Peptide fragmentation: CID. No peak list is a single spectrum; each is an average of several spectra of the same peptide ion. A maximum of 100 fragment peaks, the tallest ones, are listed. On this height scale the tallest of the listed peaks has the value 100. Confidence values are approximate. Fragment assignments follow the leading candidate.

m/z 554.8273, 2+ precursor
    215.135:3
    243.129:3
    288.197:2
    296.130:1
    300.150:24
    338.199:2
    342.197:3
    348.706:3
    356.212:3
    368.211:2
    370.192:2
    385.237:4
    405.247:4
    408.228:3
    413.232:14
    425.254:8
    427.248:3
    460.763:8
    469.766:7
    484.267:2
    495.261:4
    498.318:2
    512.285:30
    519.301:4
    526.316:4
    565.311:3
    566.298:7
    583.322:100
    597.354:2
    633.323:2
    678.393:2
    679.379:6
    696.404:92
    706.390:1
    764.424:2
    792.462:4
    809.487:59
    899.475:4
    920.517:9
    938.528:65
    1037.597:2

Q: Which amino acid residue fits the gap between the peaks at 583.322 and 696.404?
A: It works out to 113.082, which fits leucine or isoleucine (L/I) (residue mass 113.084).

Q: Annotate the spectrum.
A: 215.135 [int. EL-CO], 243.129 [int. EL], 288.197 [y2], 296.130 [int. ASH], 300.150 [b3], 338.199 [int. ELI-H2O], 342.197 [int. VEL], 348.706 [y6²⁺], 356.212 [int. ELI], 385.237 [a4], 405.247 [y7²⁺], 408.228 [y3-NH3], 413.232 [b4], 425.254 [y3], 427.248 [int. ELIA], 460.763 [y8-H2O²⁺], 469.766 [y8²⁺], 495.261 [y4-NH3], 498.318 [a5], 512.285 [y4], 519.301 [y9²⁺], 526.316 [b5], 565.311 [y5-H2O], 566.298 [y5-NH3], 583.322 [y5], 597.354 [b6], 678.393 [y6-H2O], 679.379 [y6-NH3], 696.404 [y6], 792.462 [y7-NH3], 809.487 [y7], 920.517 [y8-H2O], 938.528 [y8], 1037.597 [y9]

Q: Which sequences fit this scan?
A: AVELIASHLR - 99%

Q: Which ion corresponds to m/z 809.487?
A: At m/z 809.487: y7, corresponding to the last 7 residues (LIASHLR), charge 1+.

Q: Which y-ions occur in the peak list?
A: y2, y3, y4, y5, y6, y7, y8 and y9.